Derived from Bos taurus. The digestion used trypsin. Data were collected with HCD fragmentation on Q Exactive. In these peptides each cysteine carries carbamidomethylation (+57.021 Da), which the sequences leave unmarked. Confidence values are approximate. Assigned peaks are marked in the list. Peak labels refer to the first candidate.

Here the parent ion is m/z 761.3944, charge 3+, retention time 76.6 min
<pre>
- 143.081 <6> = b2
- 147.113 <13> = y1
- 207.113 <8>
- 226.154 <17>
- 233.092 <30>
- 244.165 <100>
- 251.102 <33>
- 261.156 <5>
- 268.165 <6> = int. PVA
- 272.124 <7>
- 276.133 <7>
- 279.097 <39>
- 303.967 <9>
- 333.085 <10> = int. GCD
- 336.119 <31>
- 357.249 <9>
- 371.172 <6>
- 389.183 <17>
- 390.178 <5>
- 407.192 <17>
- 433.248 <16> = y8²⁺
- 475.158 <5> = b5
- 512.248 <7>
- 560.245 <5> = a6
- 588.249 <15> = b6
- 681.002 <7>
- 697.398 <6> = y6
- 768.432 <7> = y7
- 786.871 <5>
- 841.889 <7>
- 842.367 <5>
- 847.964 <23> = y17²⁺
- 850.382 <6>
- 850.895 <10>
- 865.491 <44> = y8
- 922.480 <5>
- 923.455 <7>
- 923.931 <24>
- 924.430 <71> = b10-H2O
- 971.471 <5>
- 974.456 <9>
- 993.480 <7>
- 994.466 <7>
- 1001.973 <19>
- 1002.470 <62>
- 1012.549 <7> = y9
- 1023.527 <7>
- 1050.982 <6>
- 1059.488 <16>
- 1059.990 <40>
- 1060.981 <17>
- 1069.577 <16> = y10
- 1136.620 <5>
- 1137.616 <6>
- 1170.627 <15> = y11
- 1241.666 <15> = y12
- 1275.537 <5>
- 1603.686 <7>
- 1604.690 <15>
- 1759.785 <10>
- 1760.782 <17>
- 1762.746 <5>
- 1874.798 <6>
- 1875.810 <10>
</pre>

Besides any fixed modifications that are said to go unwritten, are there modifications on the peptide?
No.

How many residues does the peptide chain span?
The peptide is 23 residues long.

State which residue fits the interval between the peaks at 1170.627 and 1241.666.
The observed gap, 71.039, agrees with the residue mass of alanine (A), 71.037.

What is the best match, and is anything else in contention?
AAGCDIPVASVATGFPAAQTHLK (high)

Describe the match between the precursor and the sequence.
Theoretical m/z = 761.3914, thus error = +3.9 ppm.

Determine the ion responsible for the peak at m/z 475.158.
The peak at m/z 475.158 is b5: the first 5 residues (AAGCD), charge 1+.

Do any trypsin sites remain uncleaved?
There are none.